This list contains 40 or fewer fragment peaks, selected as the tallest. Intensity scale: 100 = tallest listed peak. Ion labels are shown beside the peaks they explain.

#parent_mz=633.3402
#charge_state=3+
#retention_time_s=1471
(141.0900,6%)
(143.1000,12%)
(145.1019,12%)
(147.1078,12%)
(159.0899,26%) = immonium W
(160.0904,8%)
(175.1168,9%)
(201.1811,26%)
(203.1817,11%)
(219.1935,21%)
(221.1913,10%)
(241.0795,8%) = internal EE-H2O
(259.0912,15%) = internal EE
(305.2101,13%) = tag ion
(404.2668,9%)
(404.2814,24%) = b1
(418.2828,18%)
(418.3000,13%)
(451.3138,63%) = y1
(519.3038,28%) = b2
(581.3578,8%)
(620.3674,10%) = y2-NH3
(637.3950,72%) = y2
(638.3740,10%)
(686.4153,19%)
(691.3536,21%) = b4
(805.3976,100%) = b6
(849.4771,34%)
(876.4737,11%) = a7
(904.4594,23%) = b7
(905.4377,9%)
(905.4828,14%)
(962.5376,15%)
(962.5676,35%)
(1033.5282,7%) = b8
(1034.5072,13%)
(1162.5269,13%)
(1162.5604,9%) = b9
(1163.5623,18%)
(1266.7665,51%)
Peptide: (+304.21)-VDGDGGVEEVWK(+304.21)
P(correct): 0.99
PTMs: an iTRAQ 8-plex tag on the N-terminus and an iTRAQ 8-plex tag on K12 | Calculated monoisotopic mass: 1897.0043 Da | Mass error: -2.9 ppm | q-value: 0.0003 | Taxon: Thermococcus eurythermalis | Neutral mass: 1896.999 Da | Residues the ladder does not order: G3-D4

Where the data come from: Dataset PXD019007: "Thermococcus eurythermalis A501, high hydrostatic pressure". The sample material stems from Thermococcus eurythermalis. Experimental condition: strain: A501; material: cells; medium: Thermococcales rich medium; genome: CP008887-CP008888. Protein digestion was performed with trypsin. Data acquired on TripleTOF 5600.